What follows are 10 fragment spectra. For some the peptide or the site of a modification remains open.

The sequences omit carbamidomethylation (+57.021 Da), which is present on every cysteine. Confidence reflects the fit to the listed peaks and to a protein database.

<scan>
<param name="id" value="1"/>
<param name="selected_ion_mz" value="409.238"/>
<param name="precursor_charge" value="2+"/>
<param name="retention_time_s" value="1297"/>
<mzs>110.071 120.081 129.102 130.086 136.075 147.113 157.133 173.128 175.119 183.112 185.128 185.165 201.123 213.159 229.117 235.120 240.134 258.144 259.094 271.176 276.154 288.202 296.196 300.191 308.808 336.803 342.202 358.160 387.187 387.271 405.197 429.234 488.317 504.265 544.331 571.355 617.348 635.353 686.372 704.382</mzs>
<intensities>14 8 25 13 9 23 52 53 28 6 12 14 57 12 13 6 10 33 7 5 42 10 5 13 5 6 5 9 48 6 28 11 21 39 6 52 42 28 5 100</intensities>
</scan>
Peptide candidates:
1. ISLVEEK 98%
Calculated monoisotopic mass: 816.4593 Da
Explained intensity: 68%
Observed mass: 816.461 Da
Order not shown by the fragments: none
What each peak is:
m/z 704.382: y(6)
m/z 201.123: b(2)
m/z 173.128: a(2)
m/z 387.187: y(3)-H2O
m/z 617.348: y(5)
m/z 276.154: y(2)
m/z 504.265: y(4)
m/z 258.144: y(2)-H2O
m/z 405.197: y(3)
m/z 129.102: y(1)-H2O
m/z 147.113: y(1)
m/z 185.165: LV-CO internal
m/z 300.191: SLV internal
m/z 229.117: VE internal
m/z 130.086: y(1)-NH3
m/z 213.159: LV internal
m/z 429.234: SLVE internal
m/z 358.160: VEE internal
m/z 259.094: EE internal
m/z 183.112: b(2)-H2O
m/z 342.202: LVE internal
m/z 686.372: y(6)-H2O
m/z 296.196: b(3)-H2O

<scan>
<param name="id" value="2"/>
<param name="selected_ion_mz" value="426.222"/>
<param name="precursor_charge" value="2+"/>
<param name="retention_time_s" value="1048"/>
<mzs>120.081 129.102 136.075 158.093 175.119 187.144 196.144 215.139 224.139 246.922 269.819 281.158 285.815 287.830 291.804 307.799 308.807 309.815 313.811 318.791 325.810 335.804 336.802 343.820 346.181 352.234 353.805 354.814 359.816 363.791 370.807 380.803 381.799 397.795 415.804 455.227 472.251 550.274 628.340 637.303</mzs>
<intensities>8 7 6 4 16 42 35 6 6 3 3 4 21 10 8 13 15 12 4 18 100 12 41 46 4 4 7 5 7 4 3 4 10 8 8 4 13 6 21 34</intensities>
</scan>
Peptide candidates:
1. TLSGFGNR 55%
Observed mass: 850.429 Da
What each peak is:
m/z 187.144: a(2)
m/z 637.303: y(6)
m/z 175.119: y(1)
m/z 120.081: immonium F
m/z 215.139: b(2)
m/z 550.274: y(5)
m/z 346.181: y(3)
m/z 158.093: y(1)-NH3

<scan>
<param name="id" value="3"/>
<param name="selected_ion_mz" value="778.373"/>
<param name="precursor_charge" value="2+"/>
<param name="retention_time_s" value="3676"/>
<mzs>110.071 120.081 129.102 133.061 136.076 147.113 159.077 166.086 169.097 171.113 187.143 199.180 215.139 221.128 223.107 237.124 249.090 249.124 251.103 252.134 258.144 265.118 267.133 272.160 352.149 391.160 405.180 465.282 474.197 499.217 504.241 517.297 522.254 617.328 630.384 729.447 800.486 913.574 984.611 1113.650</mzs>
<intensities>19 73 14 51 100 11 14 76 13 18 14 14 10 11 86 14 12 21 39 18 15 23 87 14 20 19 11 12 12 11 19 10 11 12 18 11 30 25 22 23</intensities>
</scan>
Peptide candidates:
1. SYTGLLM(+15.99)TGVSYTF 85%
Calculated monoisotopic mass: 1554.7276 Da
Explained intensity: 67%
Observed mass: 1554.731 Da
Order not shown by the fragments: S1-Y2, G4-L5, L6-Y12
What each peak is:
m/z 136.076: immonium Y
m/z 267.133: y(2)
m/z 223.107: a(2)
m/z 166.086: y(1)
m/z 120.081: immonium F
m/z 251.103: b(2)
m/z 265.118: YT internal
m/z 249.124: y(2)-H2O
m/z 352.149: b(3)
m/z 504.241: b(5)-H2O
m/z 391.160: b(4)-H2O
m/z 171.113: GL internal
m/z 258.144: TGV internal
m/z 272.160: TGL internal
m/z 159.077: TG internal
m/z 237.124: YT-CO internal
m/z 249.090: M(+15.99)T internal
m/z 617.328: b(6)-H2O
m/z 499.217: y(4)-H2O
m/z 522.254: b(5)
m/z 405.180: M(+15.99)TGV internal

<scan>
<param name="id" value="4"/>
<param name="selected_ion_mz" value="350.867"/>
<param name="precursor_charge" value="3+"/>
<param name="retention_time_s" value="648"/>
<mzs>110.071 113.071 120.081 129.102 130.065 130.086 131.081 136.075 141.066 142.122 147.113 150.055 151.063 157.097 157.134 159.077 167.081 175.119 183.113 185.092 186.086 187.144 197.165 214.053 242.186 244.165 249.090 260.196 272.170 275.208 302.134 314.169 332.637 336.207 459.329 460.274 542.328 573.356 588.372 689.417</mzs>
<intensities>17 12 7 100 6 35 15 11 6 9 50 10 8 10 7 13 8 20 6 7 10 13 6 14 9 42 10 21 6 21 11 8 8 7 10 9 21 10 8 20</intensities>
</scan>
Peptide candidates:
1. LTM(+15.99)TEAIKK 90%
Calculated monoisotopic mass: 1049.5791 Da
Explained intensity: 45%
Observed mass: 1049.579 Da
Order not shown by the fragments: L1-M3, A6-I7
What each peak is:
m/z 129.102: y(1)-H2O
m/z 147.113: y(1)
m/z 130.086: y(1)-NH3
m/z 275.208: y(2)
m/z 689.417: y(6)
m/z 187.144: a(2)
m/z 302.134: TEA internal
m/z 459.329: y(4)
m/z 588.372: y(5)
m/z 314.169: EAI internal
m/z 336.207: y(6)-H2O^2+

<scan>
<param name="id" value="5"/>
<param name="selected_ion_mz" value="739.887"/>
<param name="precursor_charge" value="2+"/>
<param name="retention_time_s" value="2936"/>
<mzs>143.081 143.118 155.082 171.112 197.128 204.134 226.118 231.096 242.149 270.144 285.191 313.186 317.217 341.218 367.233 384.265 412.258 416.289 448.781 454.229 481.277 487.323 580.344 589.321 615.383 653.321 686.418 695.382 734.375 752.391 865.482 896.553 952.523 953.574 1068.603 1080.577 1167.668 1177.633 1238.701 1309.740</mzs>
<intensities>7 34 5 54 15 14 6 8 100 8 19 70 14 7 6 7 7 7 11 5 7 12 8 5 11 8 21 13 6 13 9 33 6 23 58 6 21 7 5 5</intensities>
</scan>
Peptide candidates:
1. TEAPGASGLPLFYR 90%
Calculated monoisotopic mass: 1477.7565 Da
Explained intensity: 8%
Observed mass: 1477.759 Da
Order not shown by the fragments: T1-E2, G5-A6, G8-L9, P10-R14
What each peak is:
m/z 695.382: y(5)
m/z 865.482: y(7)
m/z 231.096: b(2)
m/z 1177.633: y(11)
m/z 952.523: y(8)
m/z 1080.577: y(10)
m/z 589.321: y(11)^2+

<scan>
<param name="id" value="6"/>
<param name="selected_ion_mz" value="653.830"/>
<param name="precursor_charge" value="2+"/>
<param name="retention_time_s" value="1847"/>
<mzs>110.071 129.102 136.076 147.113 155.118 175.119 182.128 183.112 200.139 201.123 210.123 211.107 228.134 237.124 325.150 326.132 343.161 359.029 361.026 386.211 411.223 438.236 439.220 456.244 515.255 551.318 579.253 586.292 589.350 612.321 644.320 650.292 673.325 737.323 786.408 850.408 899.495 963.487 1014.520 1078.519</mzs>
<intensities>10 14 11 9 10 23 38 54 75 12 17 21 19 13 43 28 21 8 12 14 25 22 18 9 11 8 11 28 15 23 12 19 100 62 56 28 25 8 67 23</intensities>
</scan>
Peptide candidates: unidentified
Observed mass: 1305.645 Da

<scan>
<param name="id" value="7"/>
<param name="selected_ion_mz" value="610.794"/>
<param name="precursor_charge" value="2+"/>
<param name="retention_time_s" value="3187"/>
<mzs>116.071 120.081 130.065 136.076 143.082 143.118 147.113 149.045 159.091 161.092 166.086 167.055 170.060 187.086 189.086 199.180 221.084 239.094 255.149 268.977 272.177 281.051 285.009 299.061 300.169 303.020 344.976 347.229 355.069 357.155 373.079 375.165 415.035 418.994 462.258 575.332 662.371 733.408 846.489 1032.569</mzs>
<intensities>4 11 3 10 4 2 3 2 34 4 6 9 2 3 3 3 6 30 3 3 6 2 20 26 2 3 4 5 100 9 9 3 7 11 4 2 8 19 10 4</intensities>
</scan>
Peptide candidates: unassigned
Observed mass: 1219.573 Da

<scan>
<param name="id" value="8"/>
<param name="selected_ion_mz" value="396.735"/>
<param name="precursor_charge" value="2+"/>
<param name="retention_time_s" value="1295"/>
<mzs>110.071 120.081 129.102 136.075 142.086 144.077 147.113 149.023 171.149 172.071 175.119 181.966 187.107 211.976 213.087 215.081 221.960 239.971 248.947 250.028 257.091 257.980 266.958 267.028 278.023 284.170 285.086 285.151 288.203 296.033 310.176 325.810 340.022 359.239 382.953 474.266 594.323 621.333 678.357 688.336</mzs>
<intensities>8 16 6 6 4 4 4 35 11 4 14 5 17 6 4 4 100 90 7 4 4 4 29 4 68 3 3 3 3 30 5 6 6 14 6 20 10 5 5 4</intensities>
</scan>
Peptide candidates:
1. VVGLNYK 40%
Observed mass: 791.455 Da
What each peak is:
m/z 171.149: a(2)
m/z 594.323: y(5)
m/z 136.075: immonium Y
m/z 129.102: y(1)-H2O
m/z 310.176: y(2)
m/z 147.113: y(1)

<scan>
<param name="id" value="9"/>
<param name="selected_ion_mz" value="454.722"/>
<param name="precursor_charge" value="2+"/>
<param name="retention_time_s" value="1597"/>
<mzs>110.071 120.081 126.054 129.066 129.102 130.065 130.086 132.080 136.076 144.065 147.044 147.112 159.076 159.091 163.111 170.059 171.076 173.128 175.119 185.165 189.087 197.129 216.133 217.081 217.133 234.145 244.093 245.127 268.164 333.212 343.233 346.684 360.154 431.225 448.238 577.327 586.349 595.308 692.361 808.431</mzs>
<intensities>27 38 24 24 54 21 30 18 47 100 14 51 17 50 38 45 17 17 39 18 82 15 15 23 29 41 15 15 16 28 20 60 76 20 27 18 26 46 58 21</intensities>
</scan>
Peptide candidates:
1. DTPFDVSK 98%
Calculated monoisotopic mass: 907.4287 Da
Explained intensity: 47%
Observed mass: 907.429 Da
Order not shown by the fragments: D1-T2
What each peak is:
m/z 189.087: a(2)
m/z 360.154: PFD internal
m/z 346.684: y(6)^2+
m/z 692.361: y(6)
m/z 129.102: y(1)-H2O
m/z 147.112: y(1)
m/z 595.308: y(5)
m/z 234.145: y(2)
m/z 120.081: immonium F
m/z 130.086: y(1)-NH3
m/z 333.212: y(3)
m/z 448.238: y(4)
m/z 217.081: b(2)
m/z 216.133: y(2)-H2O

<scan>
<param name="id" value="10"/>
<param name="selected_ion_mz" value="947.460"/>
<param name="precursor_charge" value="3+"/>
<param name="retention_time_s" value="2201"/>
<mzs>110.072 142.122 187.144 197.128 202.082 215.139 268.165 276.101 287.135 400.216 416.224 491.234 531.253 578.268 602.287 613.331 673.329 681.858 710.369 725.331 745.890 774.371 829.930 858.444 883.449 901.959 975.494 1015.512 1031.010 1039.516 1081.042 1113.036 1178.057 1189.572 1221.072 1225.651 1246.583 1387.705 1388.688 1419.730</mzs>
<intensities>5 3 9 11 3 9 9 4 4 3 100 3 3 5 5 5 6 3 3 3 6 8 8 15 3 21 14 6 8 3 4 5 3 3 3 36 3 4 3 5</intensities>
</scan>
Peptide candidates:
1. ITANSEM(+15.99)QFSGPAAGHPLLQTAADPSGR 55%
2. ITANTDM(+15.99)QFSGPAAGHPLLQTAADPSGR 45%
More than one sequence is compatible with the scan.
Observed mass: 2839.358 Da
What each peak is (first sequence):
m/z 416.224: y(4)
m/z 1225.651: y(12)
m/z 901.959: y(19)^2+
m/z 858.444: y(18)^2+
m/z 975.494: y(20)^2+
m/z 197.128: b(2)-H2O
m/z 215.139: b(2)
m/z 268.165: b(3)-H2O
m/z 187.144: a(2)
m/z 829.930: y(17)^2+
m/z 774.371: y(8)
m/z 1031.010: y(21)-NH3^2+
m/z 1015.512: y(10)
m/z 673.329: y(7)
m/z 745.890: y(15)^2+
m/z 110.072: immonium H
m/z 1113.036: y(22)^2+
m/z 602.287: y(6)
m/z 1419.730: y(14)
m/z 613.331: y(12)^2+
m/z 287.135: TAN internal
m/z 276.101: M(+15.99)Q internal
m/z 1081.042: y(22)-CH4SO^2+
m/z 710.369: y(14)^2+
m/z 531.253: y(5)
m/z 681.858: y(13)^2+
m/z 1039.516: y(21)^2+
m/z 202.082: NS internal
m/z 1221.072: y(24)^2+
m/z 400.216: b(4)

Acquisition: Protein cleavage by trypsin. Instrument: Q Exactive (fragmentation by HCD).